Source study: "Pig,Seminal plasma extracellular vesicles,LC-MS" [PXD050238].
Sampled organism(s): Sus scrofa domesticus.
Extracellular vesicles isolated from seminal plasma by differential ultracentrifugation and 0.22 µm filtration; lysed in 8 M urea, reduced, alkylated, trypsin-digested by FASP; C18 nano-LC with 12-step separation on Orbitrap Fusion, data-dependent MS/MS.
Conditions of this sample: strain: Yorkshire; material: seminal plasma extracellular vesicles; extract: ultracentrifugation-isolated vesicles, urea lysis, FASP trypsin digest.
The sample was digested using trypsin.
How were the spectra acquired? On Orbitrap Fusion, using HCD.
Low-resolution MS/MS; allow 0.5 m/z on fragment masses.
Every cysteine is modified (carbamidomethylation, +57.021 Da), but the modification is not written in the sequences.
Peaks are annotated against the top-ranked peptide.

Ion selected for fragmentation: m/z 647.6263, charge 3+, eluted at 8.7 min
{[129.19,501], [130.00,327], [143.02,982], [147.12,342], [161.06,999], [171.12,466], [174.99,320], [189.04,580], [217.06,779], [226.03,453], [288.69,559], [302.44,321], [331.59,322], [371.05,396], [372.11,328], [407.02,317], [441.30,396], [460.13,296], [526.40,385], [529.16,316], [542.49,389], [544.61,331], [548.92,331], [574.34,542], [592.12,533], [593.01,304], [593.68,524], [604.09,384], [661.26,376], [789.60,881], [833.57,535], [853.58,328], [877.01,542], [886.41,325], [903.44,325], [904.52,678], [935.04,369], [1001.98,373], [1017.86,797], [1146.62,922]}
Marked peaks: y1+ 147.12; y5+ 574.34; y7+ 789.60; y8+ 904.52; y10+ 1146.62; y15++ 833.57; y16++ 877.01; b2+ 189.04; y1-H2O+ 129.19; b5-H2O+ 460.13; a2+ 161.06
Suggested sequence: STSSDTSEELN[Deamidated]SQDSPKK (very likely); alternatively STSSDTSEELNSQ[Deamidated]DSPKK (long shot)
Positional isomers that this scan does not fully resolve.
Modifications: deamidation on N11 | Theoretical neutral mass: 1939.8494 Da | Mass error: +3.9 ppm | Bond coverage: 7 of 17 | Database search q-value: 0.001 | Observed mass: 1939.857 Da